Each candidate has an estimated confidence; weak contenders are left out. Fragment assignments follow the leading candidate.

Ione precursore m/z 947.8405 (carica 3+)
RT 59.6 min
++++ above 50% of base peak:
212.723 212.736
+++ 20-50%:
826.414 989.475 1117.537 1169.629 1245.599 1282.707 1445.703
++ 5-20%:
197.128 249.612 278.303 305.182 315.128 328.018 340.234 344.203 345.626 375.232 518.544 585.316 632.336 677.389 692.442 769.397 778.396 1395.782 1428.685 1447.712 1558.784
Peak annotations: 315.128 = internal EGQ, 375.232 = y3, 632.336 = y5, 769.397 = y6, 826.414 = y7, 989.475 = y8, 1117.537 = y9, 1169.629 = b21 2+, 1245.599 = y10, 1428.685 = y12-NH3, 1445.703 = y12, 1558.784 = y13
Peptide call: (ac)-GLKPGVVYEGQLISIQQYGHQEVTR
Est. probability: 90%
Lower-ranked matches: nothing close
Mass error: +6.2 ppm | Neutral mass: 2840.500 Da | Residues whose order the peaks leave open: G1-L12, S14-I15, V23-R25

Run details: Organism of origin: Homo sapiens. The sample: strain: primary adipose-derived stem cells; medium: StemPro E8 serum- and albumin-free medium; time: 24 h preconditioning; method: nanoUPLC C18 reversed phase, Q Exactive Plus, positive mode, label-free. Proteins were cut into peptides with trypsin. The spectra were recorded with HCD fragmentation.